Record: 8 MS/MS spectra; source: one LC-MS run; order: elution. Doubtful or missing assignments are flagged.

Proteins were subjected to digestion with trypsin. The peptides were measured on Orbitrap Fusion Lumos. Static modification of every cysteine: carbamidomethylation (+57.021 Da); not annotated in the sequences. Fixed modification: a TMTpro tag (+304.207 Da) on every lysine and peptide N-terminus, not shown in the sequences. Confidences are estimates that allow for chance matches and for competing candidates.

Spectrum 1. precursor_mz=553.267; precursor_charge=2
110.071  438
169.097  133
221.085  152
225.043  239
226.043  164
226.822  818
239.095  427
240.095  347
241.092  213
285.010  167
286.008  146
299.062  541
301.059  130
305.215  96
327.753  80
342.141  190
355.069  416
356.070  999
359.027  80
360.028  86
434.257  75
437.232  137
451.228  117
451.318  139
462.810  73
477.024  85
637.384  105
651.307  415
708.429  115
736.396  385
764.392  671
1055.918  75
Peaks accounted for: no assignments
Peptide candidates: unidentified

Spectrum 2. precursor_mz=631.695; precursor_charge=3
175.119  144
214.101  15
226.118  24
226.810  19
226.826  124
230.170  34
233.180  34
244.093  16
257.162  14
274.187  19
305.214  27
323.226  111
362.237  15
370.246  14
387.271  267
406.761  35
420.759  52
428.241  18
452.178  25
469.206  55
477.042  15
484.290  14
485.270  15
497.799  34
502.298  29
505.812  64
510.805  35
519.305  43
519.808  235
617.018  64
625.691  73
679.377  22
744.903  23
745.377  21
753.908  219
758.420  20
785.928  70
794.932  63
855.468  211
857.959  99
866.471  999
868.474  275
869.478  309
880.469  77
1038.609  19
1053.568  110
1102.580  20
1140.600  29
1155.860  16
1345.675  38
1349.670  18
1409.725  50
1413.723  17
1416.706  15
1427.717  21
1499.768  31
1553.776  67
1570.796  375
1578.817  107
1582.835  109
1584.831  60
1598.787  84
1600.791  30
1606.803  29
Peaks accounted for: no assignments
Peptide candidates: unknown

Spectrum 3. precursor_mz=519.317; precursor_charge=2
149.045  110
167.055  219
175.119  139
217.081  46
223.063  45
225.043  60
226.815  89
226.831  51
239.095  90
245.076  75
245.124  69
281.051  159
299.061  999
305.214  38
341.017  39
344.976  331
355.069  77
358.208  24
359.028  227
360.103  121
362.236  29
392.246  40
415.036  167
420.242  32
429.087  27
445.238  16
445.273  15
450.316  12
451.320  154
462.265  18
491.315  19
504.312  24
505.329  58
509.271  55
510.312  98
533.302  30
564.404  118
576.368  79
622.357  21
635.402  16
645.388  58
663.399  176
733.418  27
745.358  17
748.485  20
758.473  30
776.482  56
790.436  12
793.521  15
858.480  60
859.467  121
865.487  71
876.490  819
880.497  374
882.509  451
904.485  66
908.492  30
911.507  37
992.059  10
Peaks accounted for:
y1 +R: 175.119
y4 +SLS: 462.265
y5 +A: 533.302
b1 +S: 392.246
b2 +L: 505.329
b3 +A: 576.368
b4 +S: 663.399
b5 +L: 776.482
y2-NH3: 245.124
y3-NH3: 358.208
y4-NH3: 445.238
b4-H2O: 645.388
b5-H2O: 758.473
a4: 635.402
a5: 748.485
prec-H2O^2: 510.312
tag ion: 305.214
Peptide candidates:
1. SLASLSR - fairly confident
PTMs: only the fixed ones | Calculated monoisotopic mass: 1036.6201 Da | Matched intensity: 15%

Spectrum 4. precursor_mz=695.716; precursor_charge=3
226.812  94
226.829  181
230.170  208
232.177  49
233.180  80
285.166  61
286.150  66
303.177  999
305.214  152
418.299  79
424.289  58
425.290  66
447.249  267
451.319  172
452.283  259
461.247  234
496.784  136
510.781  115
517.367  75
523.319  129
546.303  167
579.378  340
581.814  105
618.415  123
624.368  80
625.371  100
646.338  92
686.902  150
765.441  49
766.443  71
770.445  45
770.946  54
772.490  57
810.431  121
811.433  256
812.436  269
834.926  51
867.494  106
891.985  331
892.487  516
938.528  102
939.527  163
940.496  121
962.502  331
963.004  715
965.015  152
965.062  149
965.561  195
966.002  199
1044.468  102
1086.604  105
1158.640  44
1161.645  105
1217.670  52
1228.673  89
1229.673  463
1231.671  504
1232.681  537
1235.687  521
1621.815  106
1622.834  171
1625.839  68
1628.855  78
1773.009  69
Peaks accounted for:
y2 +QR: 303.177
y10: 1044.468
b1 +L: 418.299
b2 +V: 517.367
b3 +T: 618.415
b5 +PG: 772.490
b12^2: 770.445
b15^2 +AGD: 891.985
y2-H2O: 285.166
y2-NH3: 286.150
tag ion: 305.214
b12^2+i: 770.946
b15^2+i: 892.487
Peptide candidates:
1. LVTPGIRPQGSEAGDQR - leaning
Probable second peptide in the scan: FATADGAK/2 at m/z 694.90, with y1 451.319, b2 523.319, y3 579.378, b3 624.368, y5 765.441, b5 810.431

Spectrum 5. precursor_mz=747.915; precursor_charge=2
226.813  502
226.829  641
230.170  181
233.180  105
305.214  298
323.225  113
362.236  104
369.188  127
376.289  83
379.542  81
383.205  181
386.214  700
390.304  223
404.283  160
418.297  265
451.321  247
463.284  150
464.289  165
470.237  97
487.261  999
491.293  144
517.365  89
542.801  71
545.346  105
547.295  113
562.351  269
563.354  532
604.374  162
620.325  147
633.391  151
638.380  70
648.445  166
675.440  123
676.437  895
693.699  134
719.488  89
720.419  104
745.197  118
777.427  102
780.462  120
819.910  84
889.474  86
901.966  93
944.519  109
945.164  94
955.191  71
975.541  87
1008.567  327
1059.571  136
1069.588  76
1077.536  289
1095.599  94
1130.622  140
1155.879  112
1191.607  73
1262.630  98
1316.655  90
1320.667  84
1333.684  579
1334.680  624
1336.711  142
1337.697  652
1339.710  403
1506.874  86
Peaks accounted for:
y4: 487.261
y9: 1077.536
b1 +I: 418.297
b3 +SQ: 633.391
b4 +F: 780.462
b6 +ID: 1008.567
b7 +S: 1095.599
y3-NH3: 383.205
y4-NH3: 470.237
a1: 390.304
tag ion: 305.214
Peptide candidates:
1. ISQFIDSPQR - leaning

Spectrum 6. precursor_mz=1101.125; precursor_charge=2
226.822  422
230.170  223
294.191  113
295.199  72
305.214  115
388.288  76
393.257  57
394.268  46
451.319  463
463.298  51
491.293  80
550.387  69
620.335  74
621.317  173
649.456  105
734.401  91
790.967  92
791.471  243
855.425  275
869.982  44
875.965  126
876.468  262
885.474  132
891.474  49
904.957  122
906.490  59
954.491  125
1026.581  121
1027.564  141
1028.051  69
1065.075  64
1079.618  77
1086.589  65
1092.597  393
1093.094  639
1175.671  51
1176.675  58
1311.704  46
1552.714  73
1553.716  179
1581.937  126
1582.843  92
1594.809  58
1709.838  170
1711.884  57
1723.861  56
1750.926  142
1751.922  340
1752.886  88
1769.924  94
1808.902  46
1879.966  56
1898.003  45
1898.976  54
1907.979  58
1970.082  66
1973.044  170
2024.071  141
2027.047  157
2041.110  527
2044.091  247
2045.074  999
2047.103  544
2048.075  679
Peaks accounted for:
y1 +K: 451.319
y6: 1026.581
y11^2: 790.967
b3 +SND: 621.317
b4 +I: 734.401
b6 +TA: 906.490
b8 +LR: 1175.671
b13: 1750.926
b13^2: 875.965
tag ion: 305.214
b13^2+i: 876.468
b8+i: 1176.675
Peptide candidates:
1. SNDITALRPYLSDK - fairly confident
PTMs: only the fixed ones | Calculated monoisotopic mass: 2200.2349 Da | Matched intensity: 16%

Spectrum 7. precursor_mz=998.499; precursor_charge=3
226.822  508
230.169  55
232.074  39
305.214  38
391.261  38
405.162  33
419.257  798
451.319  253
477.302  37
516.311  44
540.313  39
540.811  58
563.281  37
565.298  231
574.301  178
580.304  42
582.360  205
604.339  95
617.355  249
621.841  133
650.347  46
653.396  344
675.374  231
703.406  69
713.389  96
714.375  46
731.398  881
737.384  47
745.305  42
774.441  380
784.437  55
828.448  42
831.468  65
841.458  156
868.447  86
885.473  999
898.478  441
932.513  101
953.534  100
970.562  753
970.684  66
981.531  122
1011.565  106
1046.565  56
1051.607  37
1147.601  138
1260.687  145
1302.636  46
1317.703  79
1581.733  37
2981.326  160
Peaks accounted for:
y1 +K: 451.319
y2 +M: 582.360
y3 +A: 653.396
y4 +M: 784.437
y5 +G: 841.458
y6 +G: 898.478
y7 +L: 1011.565
y9 +CM: 1302.636
b1 +N: 419.257
b3 +GQ: 604.339
b4 +A: 675.374
b5 +V: 774.441
b6 +G: 831.468
b7 +T: 932.513
b9 +NT: 1147.601
b10 +I: 1260.687
b11 +G: 1317.703
a1: 391.261
AC internal: 232.074
CML internal: 405.162
tag ion: 305.214
Peptide candidates:
1. NGQAVGTNTIGSSEACMLGGMAMK - confident
PTMs: only the fixed ones | Calculated monoisotopic mass: 2992.4736 Da | Matched intensity: 42%

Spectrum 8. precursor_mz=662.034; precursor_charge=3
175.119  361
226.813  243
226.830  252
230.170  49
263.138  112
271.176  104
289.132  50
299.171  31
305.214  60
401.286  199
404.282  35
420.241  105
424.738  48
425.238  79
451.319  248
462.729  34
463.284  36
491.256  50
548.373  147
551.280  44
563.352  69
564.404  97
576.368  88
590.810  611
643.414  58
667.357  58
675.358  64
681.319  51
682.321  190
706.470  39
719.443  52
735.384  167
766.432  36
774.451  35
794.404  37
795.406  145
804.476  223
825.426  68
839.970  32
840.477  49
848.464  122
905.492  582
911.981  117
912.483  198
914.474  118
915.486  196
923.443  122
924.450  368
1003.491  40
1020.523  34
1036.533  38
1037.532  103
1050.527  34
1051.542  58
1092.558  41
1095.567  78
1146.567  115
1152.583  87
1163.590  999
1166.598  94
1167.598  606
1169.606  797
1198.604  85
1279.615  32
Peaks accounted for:
y1 +R: 175.119
y5: 667.357
y9^2: 590.810
b2 +GT: 463.284
b3 +L: 576.368
b5 +ID: 804.476
b11^2: 766.432
b12^2 +F: 839.970
b13^2 +M: 905.492
y2-NH3: 289.132
y9-NH3: 1163.590
a3: 548.373
tag ion: 305.214
b12^2+i: 840.477
Peptide candidates:
1. GTLIDLRDETLFMR - leaning
Probable second peptide in the scan: DMMIEILR/2 at m/z 662.87, with y3 401.286, b2 551.280, y5 643.414, b3 682.321, y6 774.451, b4 795.406, b5 924.450, b6 1037.532